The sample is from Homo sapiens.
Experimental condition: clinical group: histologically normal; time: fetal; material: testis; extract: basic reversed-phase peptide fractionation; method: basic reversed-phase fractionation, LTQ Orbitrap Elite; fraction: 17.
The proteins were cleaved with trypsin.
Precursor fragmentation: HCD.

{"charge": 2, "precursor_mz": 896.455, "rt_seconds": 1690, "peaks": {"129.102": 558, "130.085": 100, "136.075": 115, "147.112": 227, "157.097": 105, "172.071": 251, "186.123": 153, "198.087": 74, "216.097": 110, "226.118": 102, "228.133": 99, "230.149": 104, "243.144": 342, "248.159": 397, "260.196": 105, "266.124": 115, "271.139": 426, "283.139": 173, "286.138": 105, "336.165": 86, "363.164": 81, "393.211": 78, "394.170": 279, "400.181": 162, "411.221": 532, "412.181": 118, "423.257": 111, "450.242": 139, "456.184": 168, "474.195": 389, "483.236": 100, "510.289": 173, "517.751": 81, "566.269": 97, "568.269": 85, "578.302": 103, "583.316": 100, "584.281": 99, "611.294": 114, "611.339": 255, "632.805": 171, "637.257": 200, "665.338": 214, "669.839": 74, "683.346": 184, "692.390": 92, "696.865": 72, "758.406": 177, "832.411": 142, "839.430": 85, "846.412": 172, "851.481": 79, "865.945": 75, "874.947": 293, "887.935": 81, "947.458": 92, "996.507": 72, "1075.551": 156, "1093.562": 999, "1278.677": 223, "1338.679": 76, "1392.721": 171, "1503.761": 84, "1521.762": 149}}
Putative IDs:
  [Carbamyl]-AGVENGKPTHFTVYTK: secure, 99%
Modifications: carbamylation on the N-terminus | Elemental formula: C80H122N22O25 | Monoisotopic mass: 1790.8951 Da | Share of listed intensity explained: 63% | Backbone bonds with an ion: 13 of 15 | From protein: Filamin-B (FLNB, O75369) | Taxon: Homo sapiens
Matched peaks:
* 129.102 = y1-H2O
* 130.085 = y1-NH3
* 136.075 = immonium Y
* 147.112 = y1
* 157.097 = int. GV
* 172.071 = b2
* 186.123 = int. GK
* 230.149 = y2-H2O
* 243.144 = a3
* 248.159 = y2
* 271.139 = b3
* 286.138 = int. GVE
* 336.165 = int. PTH
* 393.211 = y3-H2O
* 400.181 = b4
* 411.221 = y3
* 483.236 = int. PTHF
* 510.289 = y4
* 517.751 = b10++
* 584.281 = int. PTHFT
* 611.339 = y5
* 632.805 = b12-H2O++
* 683.346 = int. PTHFTV
* 696.865 = y12++
* 758.406 = y6
* 839.430 = y15++
* 887.935 = precursor-NH3++
* 996.507 = y8
* 1075.551 = y9-H2O
* 1093.562 = y9
* 1278.677 = y11
* 1392.721 = y12
* 1503.761 = y13-H2O
* 1521.762 = y13